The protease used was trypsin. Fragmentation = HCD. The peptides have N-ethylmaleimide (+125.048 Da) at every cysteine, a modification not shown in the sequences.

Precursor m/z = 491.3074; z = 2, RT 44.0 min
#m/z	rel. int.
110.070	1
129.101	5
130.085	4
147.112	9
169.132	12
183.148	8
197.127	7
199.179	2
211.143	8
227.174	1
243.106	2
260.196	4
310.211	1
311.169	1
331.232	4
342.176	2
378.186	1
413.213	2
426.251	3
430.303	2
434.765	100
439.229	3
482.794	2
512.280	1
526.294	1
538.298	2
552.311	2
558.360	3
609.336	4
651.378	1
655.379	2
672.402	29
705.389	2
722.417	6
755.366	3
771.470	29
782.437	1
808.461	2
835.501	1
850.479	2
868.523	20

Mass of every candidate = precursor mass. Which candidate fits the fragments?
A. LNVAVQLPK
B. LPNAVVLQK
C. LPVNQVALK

Best fit: C
b and y ion matches: 4 for A, 6 for B and 15 for C.

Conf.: high, 99%
Peaks accounted for:
y8^2	434.765
y6	672.402
y7	771.470
y8	868.523
int. PV-CO	169.132
y1	147.112
a2	183.148
b2	211.143
int. PV	197.127
b7	722.417
y1-H2O	129.101
y3	331.232
int. PVNQVA	609.336
y1-NH3	130.085
y2	260.196
int. PVNQ	439.229
y8-NH3^2	426.251
y5	558.360
int. PVNQV	538.298
int. NQVA	413.213
int. VNQ	342.176
y4	430.303
b7-NH3	705.389
y6-NH3	655.379
b5	552.311
p-NH3^2	482.794
int. NQ	243.106
int. PVN	311.169
b3	310.211
b6	651.378
b8	835.501